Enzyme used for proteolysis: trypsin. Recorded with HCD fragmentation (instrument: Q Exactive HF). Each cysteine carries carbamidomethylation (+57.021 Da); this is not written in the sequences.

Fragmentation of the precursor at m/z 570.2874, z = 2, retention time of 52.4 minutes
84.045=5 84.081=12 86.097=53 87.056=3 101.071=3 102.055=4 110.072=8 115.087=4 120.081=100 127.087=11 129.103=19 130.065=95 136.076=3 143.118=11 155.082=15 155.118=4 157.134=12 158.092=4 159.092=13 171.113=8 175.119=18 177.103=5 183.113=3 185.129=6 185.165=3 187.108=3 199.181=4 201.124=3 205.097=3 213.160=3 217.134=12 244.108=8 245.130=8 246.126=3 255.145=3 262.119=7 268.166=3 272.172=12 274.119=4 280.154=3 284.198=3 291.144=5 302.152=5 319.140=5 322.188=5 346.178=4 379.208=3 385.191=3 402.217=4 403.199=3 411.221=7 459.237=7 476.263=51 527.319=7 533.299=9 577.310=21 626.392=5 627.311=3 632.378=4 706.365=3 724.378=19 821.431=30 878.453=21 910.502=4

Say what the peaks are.
87.056 a(2); 120.081 imm. F; 127.087 int. GP-CO; 155.082 int. GP; 158.092 y(1)-NH3; 175.119 y(1); 177.103 int. GF-CO; 205.097 int. GF; 217.134 int. PF-CO; 244.108 b(3)-H2O; 245.130 int. PF; 262.119 b(3); 280.154 y(5)-H2O^2+; 291.144 a(4); 302.152 int. FGP; 319.140 b(4); 322.188 y(2); 346.178 int. PFT; 379.208 y(3); 402.217 y(7)-H2O^2+; 403.199 int. GPFT; 411.221 y(7)^2+; 459.237 y(4)-NH3; 476.263 y(4); 577.310 y(5); 706.365 y(6)-H2O; 724.378 y(6); 821.431 y(7); 878.453 y(8)

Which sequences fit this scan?
GGFGPFTPGFR
Confidence: 99%
Close rivals: -

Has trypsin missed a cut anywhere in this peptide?
Zero missed sites.

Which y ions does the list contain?
y1, y2, y3, y4, y5, y6, y7 and y8.

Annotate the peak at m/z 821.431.
The ion y(7) gives the peak at m/z 821.431; it corresponds to the last 7 residues (PFTPGFR), charge 1+.